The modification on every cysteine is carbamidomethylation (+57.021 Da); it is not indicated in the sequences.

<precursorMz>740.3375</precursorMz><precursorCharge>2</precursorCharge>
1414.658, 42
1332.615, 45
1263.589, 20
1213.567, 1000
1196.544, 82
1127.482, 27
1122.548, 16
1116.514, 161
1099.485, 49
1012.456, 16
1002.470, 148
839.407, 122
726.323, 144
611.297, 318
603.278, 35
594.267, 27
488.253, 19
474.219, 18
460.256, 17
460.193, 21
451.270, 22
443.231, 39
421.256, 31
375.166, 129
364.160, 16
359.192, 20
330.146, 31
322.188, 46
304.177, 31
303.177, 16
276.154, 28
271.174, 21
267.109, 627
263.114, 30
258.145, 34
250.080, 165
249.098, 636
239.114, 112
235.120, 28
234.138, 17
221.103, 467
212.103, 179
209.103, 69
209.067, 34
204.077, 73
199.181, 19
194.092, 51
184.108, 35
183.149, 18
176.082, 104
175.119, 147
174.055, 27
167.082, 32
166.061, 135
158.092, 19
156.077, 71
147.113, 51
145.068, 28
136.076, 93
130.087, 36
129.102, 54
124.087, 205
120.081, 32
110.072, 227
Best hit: EHPNYIDCYLR - 99%
Modifications: only the fixed ones; Calculated monoisotopic mass: 1478.6612 Da; Precursor mass error: -0.5 ppm; Matched intensity: 68%; Bond coverage: 8 of 10; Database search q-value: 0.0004
Fragment annotation:
- 110.072: imm H
- 136.076: imm Y
- 158.092: y1-NH3
- 175.119: y1
- 184.108: internal PN-CO
- 212.103: internal PN
- 235.120: internal HP
- 239.114: a2
- 249.098: b2-H2O
- 267.109: b2
- 271.174: y2-NH3
- 364.160: b3
- 375.166: internal PNY
- 451.270: y3
- 460.193: b4-H2O
- 488.253: internal PNYI
- 594.267: y4-NH3
- 603.278: internal PNYID
- 611.297: y4
- 726.323: y5
- 839.407: y6
- 1002.470: y7
- 1099.485: y8-NH3
- 1116.514: y8
- 1196.544: y9-NH3
- 1213.567: y9
- 1332.615: y10-H2O

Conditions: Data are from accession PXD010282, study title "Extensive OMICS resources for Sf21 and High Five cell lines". Species in the dataset: Spodoptera frugiperda and Trichoplusia ni. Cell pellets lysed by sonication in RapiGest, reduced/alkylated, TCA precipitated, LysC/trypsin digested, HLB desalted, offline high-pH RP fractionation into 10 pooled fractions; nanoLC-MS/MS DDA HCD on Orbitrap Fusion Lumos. Sample conditions: strain: Sf21; material: cells; extract: tryptic peptides, high pH reversed-phase prefractionated; method: MaxQuant Andromeda peak list, HCD FTMS. Digest: trypsin. Note that fragments of known charge are reported as if singly charged.